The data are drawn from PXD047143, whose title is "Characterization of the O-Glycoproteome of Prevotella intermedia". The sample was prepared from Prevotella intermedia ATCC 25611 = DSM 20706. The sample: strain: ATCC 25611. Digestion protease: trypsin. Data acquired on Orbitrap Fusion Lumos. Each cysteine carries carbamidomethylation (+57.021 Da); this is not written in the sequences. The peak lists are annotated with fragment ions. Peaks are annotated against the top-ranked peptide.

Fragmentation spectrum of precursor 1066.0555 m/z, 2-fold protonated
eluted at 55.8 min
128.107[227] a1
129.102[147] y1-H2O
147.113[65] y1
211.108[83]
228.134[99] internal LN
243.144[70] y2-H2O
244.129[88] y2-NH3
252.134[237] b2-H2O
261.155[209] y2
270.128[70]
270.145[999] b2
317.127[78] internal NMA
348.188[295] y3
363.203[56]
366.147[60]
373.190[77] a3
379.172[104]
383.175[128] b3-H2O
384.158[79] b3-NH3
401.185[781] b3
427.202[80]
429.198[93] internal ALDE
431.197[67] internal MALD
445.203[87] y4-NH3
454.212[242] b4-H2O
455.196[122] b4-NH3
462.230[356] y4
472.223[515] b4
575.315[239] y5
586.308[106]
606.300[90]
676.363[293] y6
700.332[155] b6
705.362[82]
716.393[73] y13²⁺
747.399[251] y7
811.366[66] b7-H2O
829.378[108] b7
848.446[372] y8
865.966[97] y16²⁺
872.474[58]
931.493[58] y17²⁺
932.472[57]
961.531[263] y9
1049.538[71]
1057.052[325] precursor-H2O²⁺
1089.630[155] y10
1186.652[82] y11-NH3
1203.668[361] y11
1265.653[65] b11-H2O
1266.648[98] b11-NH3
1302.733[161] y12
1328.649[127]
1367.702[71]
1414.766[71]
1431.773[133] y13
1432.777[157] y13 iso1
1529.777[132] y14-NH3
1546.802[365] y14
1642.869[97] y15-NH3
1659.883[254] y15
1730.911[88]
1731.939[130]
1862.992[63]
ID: (+42.01)-LNMALDEVNKLTATLNSNK
Confidence: more likely than not